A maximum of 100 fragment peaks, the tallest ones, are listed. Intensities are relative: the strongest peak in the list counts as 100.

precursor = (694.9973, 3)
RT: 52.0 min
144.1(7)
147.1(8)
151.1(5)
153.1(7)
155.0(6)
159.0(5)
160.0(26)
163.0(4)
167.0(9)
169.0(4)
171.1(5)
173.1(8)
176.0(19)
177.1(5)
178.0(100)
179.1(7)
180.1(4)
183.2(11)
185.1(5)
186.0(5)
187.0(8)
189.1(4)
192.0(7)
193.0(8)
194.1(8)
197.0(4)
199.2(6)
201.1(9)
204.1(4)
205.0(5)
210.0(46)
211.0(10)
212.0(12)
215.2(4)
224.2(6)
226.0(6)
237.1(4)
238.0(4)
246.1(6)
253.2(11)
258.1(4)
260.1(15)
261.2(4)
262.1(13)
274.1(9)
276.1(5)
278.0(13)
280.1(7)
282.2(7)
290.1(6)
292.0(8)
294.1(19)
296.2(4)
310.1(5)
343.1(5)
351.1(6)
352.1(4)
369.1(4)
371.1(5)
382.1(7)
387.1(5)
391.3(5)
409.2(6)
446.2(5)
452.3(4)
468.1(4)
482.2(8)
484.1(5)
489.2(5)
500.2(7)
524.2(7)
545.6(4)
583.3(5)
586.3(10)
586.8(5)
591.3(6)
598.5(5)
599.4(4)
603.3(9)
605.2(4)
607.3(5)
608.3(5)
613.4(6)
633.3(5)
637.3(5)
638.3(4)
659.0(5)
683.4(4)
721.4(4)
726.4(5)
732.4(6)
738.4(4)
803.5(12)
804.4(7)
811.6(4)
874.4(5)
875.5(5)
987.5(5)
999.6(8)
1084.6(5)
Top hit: GDHVDLTTC[Carbamidomethyl]PLAAEAQQEK [secure]
PTMs: carbamidomethylation on C9; Formula: C86H139N25O33S; Monoisotopic mass: 2081.9688 Da; Share of listed intensity explained: 15%; Backbone bonds with an ion: 14 of 18; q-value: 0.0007; Precursor neutral mass: 2081.970 Da; Peptide ends: one end was not made by the enzyme
Identified fragments:
803.5  y7
586.3  y5-NH3
603.3  y5
999.6  b9
147.1  y1
173.1  b2
524.2  b5
282.2  a3
804.4  y7 M+1
732.4  y6
409.2  b4
987.5  y9
637.3  b6
874.4  y8
276.1  y2
310.1  b3
1084.6  y10
738.4  b7

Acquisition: Proteins were digested with trypsin. Fragmentation used: HCD. MS2 resolution: low (0.5 m/z tolerance).